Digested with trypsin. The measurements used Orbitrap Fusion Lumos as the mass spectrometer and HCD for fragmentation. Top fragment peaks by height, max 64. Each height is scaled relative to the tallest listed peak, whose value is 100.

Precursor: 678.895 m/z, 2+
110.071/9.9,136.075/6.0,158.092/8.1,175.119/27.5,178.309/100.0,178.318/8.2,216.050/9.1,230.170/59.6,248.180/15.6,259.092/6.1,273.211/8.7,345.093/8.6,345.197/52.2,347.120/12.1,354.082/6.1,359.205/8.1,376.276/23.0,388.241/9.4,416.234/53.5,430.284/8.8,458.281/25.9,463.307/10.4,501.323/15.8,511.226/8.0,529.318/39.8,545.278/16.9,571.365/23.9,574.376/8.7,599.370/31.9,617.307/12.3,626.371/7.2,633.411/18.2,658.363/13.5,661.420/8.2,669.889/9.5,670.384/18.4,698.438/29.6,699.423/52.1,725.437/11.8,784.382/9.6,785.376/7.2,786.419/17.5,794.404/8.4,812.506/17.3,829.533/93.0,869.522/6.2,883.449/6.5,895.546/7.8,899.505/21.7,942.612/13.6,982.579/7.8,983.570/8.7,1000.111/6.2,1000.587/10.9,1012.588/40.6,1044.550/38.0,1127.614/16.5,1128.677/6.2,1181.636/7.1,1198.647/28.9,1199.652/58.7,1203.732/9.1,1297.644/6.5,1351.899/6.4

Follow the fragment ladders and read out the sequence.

The precursor is at m/z 678.895, its charge is 2+, and its neutral mass is 1355.775 Da.

Stepping through the y ions from the C-terminus, beginning from water plus a proton (19.018):
y1 175.119: +156.101 = R
y(n) 545.278: +370.159 = a gap (residues unknown)
y(n) 658.363: +113.085 = L/I
y(n) 786.419: +128.056 = Q
y(n) 899.505: +113.086 = L/I
y(n) 1012.588: +113.083 = L/I
From the end of the y ladder to the whole peptide (MH+): 344.19 = D with the terminal +229.16

b series, reading in from the N-terminus, initial value a proton (1.007):
b1 345.197: +344.190 = D with the terminal +229.16
b2 458.281: +113.084 = L/I
b3 571.365: +113.084 = L/I
b4 699.423: +128.058 = Q
b5 812.506: +113.083 = L/I
b6 869.522: +57.016 = G
b7 983.570: +114.048 = N
From the final b ion to the whole peptide (MH+ minus water): 355.20 = a gap (residues unknown)

From b 983.570, y 175.119 and the neutral mass: 199.10 = perhaps A + Q (order unknown)

That gives (tmt)-DLLQLGN<199.10>R; these steps do not settle the rest. L = Leu or Ile.

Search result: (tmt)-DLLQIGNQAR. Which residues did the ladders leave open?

199.10 = QA (calculated 199.096)
Total: 1355.772 Da calculated, 1355.775 Da from the precursor.

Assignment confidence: 99%
Ion assignments: 175.119 is y1; 545.278 is y5; 658.363 is y6; 786.419 is y7; 899.505 is y8; 1012.588 is y9; 345.197 is b1; 458.281 is b2; 571.365 is b3; 699.423 is b4; 812.506 is b5; 869.522 is b6; 983.570 is b7; 158.092 is y1-NH3; 430.284 is a2; 669.889 is prec-H2O 2+; 670.384 is prec-NH3 2+; 230.170 is cleaved tag